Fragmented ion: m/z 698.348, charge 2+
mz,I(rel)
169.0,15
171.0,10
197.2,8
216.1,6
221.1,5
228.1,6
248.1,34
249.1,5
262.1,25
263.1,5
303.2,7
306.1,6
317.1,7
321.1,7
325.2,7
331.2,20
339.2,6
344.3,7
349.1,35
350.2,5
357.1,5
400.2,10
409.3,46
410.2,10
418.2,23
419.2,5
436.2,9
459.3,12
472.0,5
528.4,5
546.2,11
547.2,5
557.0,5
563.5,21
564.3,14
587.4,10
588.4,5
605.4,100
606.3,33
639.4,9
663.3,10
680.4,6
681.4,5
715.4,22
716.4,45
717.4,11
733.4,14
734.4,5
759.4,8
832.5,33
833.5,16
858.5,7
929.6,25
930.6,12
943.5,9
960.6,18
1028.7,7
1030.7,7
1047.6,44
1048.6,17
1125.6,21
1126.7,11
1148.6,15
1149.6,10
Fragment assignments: 262.1 = y2 +DK | 409.3 = y3 +F | 605.4 = y5 +PV | 733.4 = y6 +Q | 832.5 = y7 +V | 960.6 = y8 +Q | 1047.6 = y9 +S | 1148.6 = y10 +T | 248.1 = b2 +[Carbamyl]-GF | 349.1 = b3 +T | 436.2 = b4 +S | 663.3 = b6 +QV | 587.4 = y5-H2O | 715.4 = y6-H2O | 716.4 = y6-NH3 | 943.5 = y8-NH3 | 1030.7 = y9-NH3 | 639.4 = y11-H2O++ | 331.2 = b3-H2O | 418.2 = b4-H2O | 546.2 = b5-H2O | 321.1 = a3 | 350.2 = b3 isotope | 410.2 = y3 isotope | 606.3 = y5 isotope | 717.4 = y6-NH3 isotope | 734.4 = y6 isotope | 833.5 = y7 isotope | 1048.6 = y9 isotope | 1149.6 = y10 isotope
Possible sequences: {"[Carbamyl]-GFTSQVQPVFDK": "strong, 85%"}
PTMs: carbamylation on the N-terminus
Molecular formula: C63H94N16O20
Monoisotopic mass: 1394.6830 Da
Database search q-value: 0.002
Measured neutral mass: 1394.681 Da

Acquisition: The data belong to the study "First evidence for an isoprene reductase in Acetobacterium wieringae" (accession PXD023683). The sample: organism: enrichment culture (Acetobacterium wieringae and Comamonas sp.); material: cells; medium: H2/bicarbonate minimal medium; treatment: no isoprene; time: 10 days. The digestion used trypsin. Measured on Orbitrap Fusion Lumos (HCD). Fragments were measured at unit resolution, so match them within 0.5 m/z.